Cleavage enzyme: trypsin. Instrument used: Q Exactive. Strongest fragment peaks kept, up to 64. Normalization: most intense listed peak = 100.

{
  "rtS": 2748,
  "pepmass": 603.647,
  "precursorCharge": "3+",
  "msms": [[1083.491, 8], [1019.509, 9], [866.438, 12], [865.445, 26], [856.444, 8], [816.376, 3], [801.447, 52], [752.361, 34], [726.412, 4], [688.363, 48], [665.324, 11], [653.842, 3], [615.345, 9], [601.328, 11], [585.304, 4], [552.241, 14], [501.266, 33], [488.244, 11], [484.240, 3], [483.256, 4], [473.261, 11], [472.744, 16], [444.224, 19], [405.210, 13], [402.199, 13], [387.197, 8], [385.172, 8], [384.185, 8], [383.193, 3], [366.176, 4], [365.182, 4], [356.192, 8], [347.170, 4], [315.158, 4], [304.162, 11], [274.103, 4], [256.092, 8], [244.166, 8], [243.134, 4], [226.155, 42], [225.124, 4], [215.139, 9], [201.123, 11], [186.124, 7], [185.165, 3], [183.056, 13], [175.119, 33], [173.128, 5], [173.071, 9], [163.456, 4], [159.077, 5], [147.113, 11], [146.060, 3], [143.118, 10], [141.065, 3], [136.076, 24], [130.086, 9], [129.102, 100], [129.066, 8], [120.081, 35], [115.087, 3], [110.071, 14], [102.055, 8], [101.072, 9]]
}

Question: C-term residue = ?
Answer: R (arginine).

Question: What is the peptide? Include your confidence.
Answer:
1) KGTDVPKW[+31.9898]ISIM[+15.9949]TER (fairly high)

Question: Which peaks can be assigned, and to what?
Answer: imm. E (102.055); y1 (175.119); b2 (186.124); int. GTD-H2O (256.092); int. GTD (274.103); y2 (304.162); b4-H2O (384.185); b4-NH3 (385.172); y3-H2O (387.197); b4 (402.199); y3 (405.210); int. PKW[+31.9898] (444.224); b8 2+ (472.744); b5-H2O (483.256); b5-NH3 (484.240); y4-CH4SO (488.244); b5 (501.266); y4 (552.241); y5-CH4SO (601.328); y5 (665.324); y6-CH4SO (688.363); b7 (726.412); y6 (752.361); y7-CH4SO (801.447); y7 (865.445); y8-CH4SO (1019.509)

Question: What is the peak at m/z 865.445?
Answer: The peak at m/z 865.445 is y7: the last 7 residues (ISIMTER), charge 1+.

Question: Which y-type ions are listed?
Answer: y1, y2, y3, y4, y5, y6 and y7.